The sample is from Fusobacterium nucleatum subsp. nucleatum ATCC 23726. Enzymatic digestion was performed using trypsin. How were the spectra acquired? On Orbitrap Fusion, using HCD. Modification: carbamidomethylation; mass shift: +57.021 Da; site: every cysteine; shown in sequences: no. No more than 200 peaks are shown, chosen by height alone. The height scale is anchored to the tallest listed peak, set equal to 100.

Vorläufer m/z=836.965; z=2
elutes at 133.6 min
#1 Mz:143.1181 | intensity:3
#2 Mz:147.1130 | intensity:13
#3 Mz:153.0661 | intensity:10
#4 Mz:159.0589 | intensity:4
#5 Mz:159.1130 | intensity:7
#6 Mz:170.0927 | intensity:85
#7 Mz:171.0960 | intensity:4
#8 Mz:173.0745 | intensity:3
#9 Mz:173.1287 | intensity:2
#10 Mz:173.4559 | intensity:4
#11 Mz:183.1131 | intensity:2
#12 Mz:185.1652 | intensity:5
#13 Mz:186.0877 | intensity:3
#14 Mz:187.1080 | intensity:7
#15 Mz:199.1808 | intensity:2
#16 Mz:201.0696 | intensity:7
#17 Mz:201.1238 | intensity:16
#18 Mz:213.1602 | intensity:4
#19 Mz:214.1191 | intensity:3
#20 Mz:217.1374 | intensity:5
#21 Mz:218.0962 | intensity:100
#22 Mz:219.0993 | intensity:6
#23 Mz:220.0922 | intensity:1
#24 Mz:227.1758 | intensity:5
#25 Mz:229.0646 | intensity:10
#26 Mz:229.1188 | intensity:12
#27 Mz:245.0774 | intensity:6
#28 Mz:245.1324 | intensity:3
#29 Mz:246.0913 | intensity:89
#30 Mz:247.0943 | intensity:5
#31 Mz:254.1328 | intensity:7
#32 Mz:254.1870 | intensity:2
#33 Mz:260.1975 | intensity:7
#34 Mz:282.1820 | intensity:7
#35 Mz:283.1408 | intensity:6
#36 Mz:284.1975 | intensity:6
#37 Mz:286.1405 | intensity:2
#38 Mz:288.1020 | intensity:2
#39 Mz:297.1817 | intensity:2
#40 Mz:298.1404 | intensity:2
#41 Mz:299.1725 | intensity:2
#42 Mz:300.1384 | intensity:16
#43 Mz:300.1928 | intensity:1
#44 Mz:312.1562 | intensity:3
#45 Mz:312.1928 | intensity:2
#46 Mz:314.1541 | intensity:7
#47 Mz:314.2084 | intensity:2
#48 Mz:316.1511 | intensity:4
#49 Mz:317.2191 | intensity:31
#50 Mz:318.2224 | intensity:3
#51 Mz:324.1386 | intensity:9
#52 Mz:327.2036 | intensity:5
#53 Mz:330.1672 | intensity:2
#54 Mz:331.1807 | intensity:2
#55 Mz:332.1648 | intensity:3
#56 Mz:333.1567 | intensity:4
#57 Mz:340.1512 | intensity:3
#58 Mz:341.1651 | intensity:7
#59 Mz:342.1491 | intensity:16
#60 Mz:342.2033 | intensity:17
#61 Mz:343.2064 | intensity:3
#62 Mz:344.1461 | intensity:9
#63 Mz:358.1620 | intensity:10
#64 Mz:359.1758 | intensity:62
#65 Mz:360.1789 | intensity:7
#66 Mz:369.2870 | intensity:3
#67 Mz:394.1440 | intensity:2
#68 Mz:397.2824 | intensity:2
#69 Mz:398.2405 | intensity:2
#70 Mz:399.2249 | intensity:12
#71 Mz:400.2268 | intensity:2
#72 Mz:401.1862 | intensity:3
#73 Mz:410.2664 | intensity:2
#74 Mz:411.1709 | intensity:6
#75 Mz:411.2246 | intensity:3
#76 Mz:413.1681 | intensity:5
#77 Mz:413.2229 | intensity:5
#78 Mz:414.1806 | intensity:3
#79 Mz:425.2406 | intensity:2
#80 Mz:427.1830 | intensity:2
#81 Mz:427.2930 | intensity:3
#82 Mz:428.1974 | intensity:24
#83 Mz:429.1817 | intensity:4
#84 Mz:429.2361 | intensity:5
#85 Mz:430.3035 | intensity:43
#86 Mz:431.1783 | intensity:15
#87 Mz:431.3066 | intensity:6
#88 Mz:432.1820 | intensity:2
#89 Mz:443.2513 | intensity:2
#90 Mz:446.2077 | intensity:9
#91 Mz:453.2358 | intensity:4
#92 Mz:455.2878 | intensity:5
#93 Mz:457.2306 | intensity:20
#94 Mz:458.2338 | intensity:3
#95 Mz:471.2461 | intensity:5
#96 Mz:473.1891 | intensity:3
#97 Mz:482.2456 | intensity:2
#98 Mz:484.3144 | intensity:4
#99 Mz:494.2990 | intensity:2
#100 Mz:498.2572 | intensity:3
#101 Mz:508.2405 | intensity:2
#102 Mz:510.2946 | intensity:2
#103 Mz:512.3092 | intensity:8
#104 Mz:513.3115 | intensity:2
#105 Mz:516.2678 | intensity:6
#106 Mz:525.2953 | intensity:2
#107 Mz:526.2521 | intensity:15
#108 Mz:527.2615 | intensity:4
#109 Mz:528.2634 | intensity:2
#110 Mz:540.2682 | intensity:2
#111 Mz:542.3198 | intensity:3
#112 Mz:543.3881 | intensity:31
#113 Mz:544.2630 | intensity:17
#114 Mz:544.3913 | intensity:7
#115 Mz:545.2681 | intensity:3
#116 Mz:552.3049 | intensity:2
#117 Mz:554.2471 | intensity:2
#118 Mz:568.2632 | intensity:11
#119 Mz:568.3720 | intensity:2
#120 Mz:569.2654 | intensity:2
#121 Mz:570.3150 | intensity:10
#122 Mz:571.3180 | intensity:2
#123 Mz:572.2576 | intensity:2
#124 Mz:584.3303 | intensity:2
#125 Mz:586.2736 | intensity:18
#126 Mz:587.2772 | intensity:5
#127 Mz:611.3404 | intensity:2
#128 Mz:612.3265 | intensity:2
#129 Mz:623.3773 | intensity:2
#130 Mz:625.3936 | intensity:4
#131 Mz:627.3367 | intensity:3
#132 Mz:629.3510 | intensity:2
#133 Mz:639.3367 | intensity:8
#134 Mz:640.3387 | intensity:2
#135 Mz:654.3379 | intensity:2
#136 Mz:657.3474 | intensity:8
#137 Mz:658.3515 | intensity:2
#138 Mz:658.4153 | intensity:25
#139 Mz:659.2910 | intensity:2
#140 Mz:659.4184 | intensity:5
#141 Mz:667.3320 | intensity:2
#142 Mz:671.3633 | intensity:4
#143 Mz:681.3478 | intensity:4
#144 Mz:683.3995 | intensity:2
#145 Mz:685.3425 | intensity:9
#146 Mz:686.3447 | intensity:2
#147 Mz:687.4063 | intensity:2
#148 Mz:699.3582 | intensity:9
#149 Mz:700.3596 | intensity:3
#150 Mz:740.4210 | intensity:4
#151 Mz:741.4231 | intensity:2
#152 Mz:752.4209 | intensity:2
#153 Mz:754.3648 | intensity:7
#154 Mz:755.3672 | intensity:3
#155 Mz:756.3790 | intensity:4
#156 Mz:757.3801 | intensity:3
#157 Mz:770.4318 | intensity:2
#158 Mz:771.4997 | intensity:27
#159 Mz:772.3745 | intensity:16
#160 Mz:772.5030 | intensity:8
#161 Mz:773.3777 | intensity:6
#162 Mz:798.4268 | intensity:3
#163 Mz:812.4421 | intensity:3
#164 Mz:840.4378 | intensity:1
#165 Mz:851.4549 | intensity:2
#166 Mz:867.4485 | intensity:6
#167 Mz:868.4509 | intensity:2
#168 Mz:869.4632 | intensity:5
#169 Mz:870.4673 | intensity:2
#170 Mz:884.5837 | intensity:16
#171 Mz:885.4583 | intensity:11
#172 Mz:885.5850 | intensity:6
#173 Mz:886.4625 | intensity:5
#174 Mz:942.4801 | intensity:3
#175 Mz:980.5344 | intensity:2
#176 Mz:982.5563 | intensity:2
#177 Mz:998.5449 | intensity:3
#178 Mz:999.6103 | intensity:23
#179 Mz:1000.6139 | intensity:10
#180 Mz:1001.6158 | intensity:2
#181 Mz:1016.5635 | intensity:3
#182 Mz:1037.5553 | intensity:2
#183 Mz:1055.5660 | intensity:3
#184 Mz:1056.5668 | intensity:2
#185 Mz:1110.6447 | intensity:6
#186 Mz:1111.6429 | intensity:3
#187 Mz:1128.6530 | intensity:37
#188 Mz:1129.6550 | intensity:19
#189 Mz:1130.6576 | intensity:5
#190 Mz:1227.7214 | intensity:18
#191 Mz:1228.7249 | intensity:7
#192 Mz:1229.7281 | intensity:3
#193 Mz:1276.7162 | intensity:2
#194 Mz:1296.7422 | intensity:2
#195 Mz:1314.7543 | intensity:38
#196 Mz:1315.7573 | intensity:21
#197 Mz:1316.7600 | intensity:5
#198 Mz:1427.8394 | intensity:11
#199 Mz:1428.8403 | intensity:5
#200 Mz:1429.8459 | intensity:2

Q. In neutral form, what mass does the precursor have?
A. 1671.915 Da, found by subtracting 1.00728 from the m/z and multiplying the difference by 2.

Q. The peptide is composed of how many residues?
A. A total of 15 residues.

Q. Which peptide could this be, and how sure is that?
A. NMLSVEDILDILGIK (0.95)

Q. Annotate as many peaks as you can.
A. 147.1130 (y1), 260.1975 (y2), 317.2191 (y3), 430.3035 (y4), 543.3881 (y5), 658.4153 (y6), 771.4997 (y7), 884.5837 (y8), 999.6103 (y9), 1128.6530 (y10), 1227.7214 (y11), 1314.7543 (y12), 1427.8394 (y13), 246.0913 (b2), 359.1758 (b3), 446.2077 (b4), 300.1928 (y3-NH3), 1110.6447 (y10-H2O), 1296.7422 (y12-H2O), 229.0646 (b2-NH3), 341.1651 (b3-H2O), 342.1491 (b3-NH3), 428.1974 (b4-H2O), 429.1817 (b4-NH3), 218.0962 (a2), 331.1807 (a3), 159.1130 (SV-CO internal), 173.1287 (LS-CO internal), 183.1131 (LS-H2O internal), 187.1080 (SV internal), 199.1808 (IL-CO internal), 201.1238 (LS internal), 217.1374 (ML-CO internal), 227.1758 (IL internal), 229.1188 (VE internal), 245.0774 (ED internal), 245.1324 (ML internal), 284.1975 (ILG internal), 298.1404 (SVE-H2O internal), 314.1541 (MLS-H2O internal), 316.1511 (SVE internal), 332.1648 (MLS internal), 340.1512 (EDI-H2O internal), 342.2033 (DIL internal), 344.1461 (VED internal), 358.1620 (EDI internal), 397.2824 (ILGI internal), 399.2249 (DILG internal), 429.2361 (LSVE internal), 431.1783 (SVED internal), 455.2878 (ILDI internal), 457.2306 (VEDI internal), 471.2461 (EDIL internal), 219.0993 (a2 iso1), 247.0943 (b2 iso1), 318.2224 (y3 iso1), 343.2064 (DIL internal iso1), 360.1789 (b3 iso1), 400.2268 (DILG internal iso1), 431.3066 (y4 iso1), 432.1820 (SVED internal iso1), 458.2338 (VEDI internal iso1), 544.3913 (y5 iso1), 659.4184 (y6 iso1), 772.5030 (y7 iso1), 885.5850 (y8 iso1), 1000.6139 (y9 iso1), 1001.6158 (y9 iso2), 1111.6429 (y10-H2O iso1), 1228.7249 (y11 iso1), 1229.7281 (y11 iso2), 1315.7573 (y12 iso1), 1316.7600 (y12 iso2), 1428.8403 (y13 iso1), 1429.8459 (y13 iso2)
Another precursor seems to contribute: LVNAFLETVENALLK, 2+, precursor 837.48. Ions: 213.1602 (b2), 327.2036 (b3), 398.2405 (b4), 687.4063 (y6), 1016.5635 (y9), 1129.6550 (y10), 1276.7162 (y11)